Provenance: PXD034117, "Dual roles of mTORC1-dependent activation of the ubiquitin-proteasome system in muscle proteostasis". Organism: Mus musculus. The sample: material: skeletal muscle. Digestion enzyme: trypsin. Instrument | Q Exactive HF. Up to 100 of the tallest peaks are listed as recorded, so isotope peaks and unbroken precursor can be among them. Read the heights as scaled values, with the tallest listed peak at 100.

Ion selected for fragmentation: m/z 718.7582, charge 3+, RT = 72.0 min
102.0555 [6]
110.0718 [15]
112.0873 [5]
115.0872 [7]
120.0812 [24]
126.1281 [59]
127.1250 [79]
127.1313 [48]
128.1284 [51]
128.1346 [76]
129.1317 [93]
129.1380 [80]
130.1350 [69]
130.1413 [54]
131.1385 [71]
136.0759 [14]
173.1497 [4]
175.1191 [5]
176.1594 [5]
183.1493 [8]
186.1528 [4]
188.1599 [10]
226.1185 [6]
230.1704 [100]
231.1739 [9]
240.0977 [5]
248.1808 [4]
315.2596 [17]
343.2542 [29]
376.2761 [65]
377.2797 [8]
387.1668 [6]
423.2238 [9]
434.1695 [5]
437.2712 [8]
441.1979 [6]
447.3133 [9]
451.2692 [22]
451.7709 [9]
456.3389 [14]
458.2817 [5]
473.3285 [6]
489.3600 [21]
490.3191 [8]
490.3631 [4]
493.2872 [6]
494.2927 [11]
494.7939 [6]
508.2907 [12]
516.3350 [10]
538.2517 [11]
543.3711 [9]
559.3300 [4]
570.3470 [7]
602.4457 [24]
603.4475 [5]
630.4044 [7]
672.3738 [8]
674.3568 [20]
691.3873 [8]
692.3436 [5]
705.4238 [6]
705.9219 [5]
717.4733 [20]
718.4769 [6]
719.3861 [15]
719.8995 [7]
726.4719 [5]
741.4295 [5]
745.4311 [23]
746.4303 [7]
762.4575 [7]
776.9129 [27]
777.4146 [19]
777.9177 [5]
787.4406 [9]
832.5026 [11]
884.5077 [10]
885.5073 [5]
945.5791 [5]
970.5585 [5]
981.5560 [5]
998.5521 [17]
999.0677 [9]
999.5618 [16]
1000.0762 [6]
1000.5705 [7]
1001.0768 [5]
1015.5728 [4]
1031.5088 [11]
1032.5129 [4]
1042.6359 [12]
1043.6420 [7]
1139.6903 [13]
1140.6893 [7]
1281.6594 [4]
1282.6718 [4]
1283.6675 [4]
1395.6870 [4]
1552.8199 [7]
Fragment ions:
- immonium R-NH3, 112.0873
- tag reporter, 126.1281
- tag reporter, 127.1250
- tag reporter, 127.1313
- tag reporter, 128.1284
- tag reporter, 128.1346
- tag reporter, 129.1317
- tag reporter, 129.1380
- tag reporter, 130.1350
- tag reporter, 130.1413
- tag reporter, 131.1385
- cleaved tag, 230.1704
- cleaved tag 13C, 231.1739
- a1, 315.2596
- b1, 343.2542
- y1, 376.2761
- y1 13C, 377.2797
- PPID internal, 423.2238
- PIDD internal, 441.1979
- b6 2+, 451.2692
- b6 2+ 13C, 451.7709
- b2, 456.3389
- y2, 489.3600
- y2 13C, 490.3631
- b7 2+, 508.2907
- PPIDD internal, 538.2517
- b3, 543.3711
- y8 2+, 570.3470
- y3, 602.4457
- y3 13C, 603.4475
- b4, 630.4044
- y10 2+, 705.4238
- y10 2+ 13C, 705.9219
- b5, 745.4311
- b5 13C, 746.4303
- b12 2+, 776.9129
- b12 2+ 13C, 777.4146
- b12 2+ 13C2, 777.9177
- y5, 832.5026
- b6-NH3, 884.5077
- b6-NH3 13C, 885.5073
- y6, 945.5791
- b7-NH3, 998.5521
- b7-NH3 13C, 999.5618
- b7-NH3 13C2, 1000.5705
- b7, 1015.5728
- y7, 1042.6359
- y7 13C, 1043.6420
- y8, 1139.6903
- y8 13C, 1140.6893
- b12, 1552.8199
Putative peptide: (tmt)-LLSSDRNPPIDDLIK(tmt)
Est. probability: 0.99
Mods: a TMT 6/10/11-plex tag on the N-terminus and a TMT 6/10/11-plex tag on K15 | Theoretical neutral mass: 2153.2462 Da | Precursor error: +3.1 ppm | Bond coverage: 13 of 14 | Precursor neutral mass: 2153.253 Da | Residues the ladder does not order: none